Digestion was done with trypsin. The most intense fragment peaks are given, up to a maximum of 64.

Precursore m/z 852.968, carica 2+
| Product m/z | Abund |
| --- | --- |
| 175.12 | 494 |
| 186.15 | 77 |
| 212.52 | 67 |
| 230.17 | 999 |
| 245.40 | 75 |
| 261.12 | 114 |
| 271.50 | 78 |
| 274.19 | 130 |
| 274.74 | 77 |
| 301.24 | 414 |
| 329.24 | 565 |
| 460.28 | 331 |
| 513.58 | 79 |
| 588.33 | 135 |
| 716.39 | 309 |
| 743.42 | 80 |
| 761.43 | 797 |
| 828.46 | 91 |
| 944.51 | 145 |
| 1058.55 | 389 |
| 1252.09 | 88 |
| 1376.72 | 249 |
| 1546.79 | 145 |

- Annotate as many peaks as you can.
  175.12: y1, 274.19: y2, 761.43: y6, 1376.72: y11, 329.24: b1, 460.28: b2, 588.33: b3, 716.39: b4, 944.51: b6, 1058.55: b7, 301.24: a1, 261.12: int. PY, 230.17: intact tag

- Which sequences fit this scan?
  [+229.1629]-VMQQLDNPYIVR (confidence 99%)